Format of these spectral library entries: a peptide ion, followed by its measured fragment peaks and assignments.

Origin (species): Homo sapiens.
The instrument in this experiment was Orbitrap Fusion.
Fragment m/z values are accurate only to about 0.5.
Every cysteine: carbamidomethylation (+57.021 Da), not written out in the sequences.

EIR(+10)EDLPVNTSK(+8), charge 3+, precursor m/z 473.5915
129.09 | 12,
137.11 | 20 = y1-H2O,
155.07 | 13 = y1,
169.15 | 19,
185.09 | 13,
197.11 | 18,
216.09 | 10,
217.13 | 8,
223.15 | 39,
224.15 | 15,
242.13 | 14 = y2,
243.07 | 10,
251.09 | 15,
268.15 | 8,
311.14 | 11,
327.19 | 21 = y6++ or b5++,
343.20 | 14 = y3,
373.22 | 11,
412.15 | 8,
440.19 | 8 = y4-NH3,
449.99 | 8,
457.23 | 24 = y4,
520.25 | 11 = b4-H2O,
524.24 | 10,
556.28 | 18 = y5,
581.35 | 9,
634.33 | 8,
635.32 | 51 = b5-H2O,
636.29 | 20,
637.37 | 12,
652.50 | 11,
653.31 | 100 = y6 or b5,
654.26 | 36,
694.44 | 30,
695.37 | 32,
704.37 | 15,
748.35 | 8,
766.35 | 17 = b6 or y7,
807.48 | 10,
808.49 | 12
Confidence: 99%